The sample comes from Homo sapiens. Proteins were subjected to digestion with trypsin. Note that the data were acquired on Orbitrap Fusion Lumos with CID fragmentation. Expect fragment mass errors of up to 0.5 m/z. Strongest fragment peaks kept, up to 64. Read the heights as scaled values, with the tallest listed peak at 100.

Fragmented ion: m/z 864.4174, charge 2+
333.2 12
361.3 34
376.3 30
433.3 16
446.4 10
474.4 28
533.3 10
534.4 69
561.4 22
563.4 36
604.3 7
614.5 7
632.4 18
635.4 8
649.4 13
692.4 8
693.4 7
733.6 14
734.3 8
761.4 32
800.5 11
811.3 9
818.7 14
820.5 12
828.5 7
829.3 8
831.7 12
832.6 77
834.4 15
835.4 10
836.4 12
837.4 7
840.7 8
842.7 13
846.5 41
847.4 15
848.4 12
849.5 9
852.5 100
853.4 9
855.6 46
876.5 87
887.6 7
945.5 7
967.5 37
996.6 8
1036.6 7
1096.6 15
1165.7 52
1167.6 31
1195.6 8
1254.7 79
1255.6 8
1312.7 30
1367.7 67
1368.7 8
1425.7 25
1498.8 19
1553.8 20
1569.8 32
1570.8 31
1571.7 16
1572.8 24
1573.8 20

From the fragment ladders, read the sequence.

Precursor m/z = 864.4174, charge = 2+, neutral mass = 1726.820 Da.

The y series is read from the C-terminus and starts from water plus a proton (19.018):
y 563.4: +544.4 = a gap that this step does not resolve
y 692.4: +129.0 = E
y 852.5: +160.1 = C(+57.02)
y 967.5: +115.0 = D
y 1096.6: +129.1 = E
y 1167.6: +71.0 = A
y 1254.7: +87.1 = S
y 1367.7: +113.0 = L/I
Remaining mass between the last y ion and MH+: 360.1 = M with the terminal +229.16

The b series goes from the N-terminus, and its starting value is a proton (1.007):
b1 361.3: +360.3 = M with the terminal +229.16
b2 474.4: +113.1 = L/I
b3 561.4: +87.0 = S
b4 632.4: +71.0 = A
b5 761.4: +129.0 = E
b6 876.5: +115.1 = D
b7 1036.6: +160.1 = C(+57.02)
b8 1165.7: +129.1 = E
b9 1312.7: +147.0 = F
b10 1425.7: +113.0 = L/I
b11 1553.8: +128.1 = Q
Gap between the last b ion and the whole peptide (MH+, less water): 156.0 = R

Match: [TMT6plex]-MISAEDC[Carbamidomethyl]EFIQR, calculated mass 1726.822 Da. The ladders do not distinguish L from I.

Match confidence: high
Peak identities: y6 = 852.5 | b6 = 876.5 | y10 = 1254.7 | y11 = 1367.7 | b8 = 1165.7 | precursor-H2O²⁺ = 855.6 | y7 = 967.5 | y4 = 563.4 | b1 = 361.3 | b5 = 761.4 | y9 = 1167.6 | b9 = 1312.7 | b2 = 474.4 | b10 = 1425.7 | b3 = 561.4 | b11 = 1553.8 | b4 = 632.4 | y6-H2O = 834.4 | y8 = 1096.6 | a1 = 333.2 | a3 = 533.3 | a2 = 446.4 | y6 M+1 = 853.4 | y10 M+1 = 1255.6 | y11 M+1 = 1368.7 | y5 = 692.4 | b7 = 1036.6 | b4-H2O = 614.5 | a4 = 604.3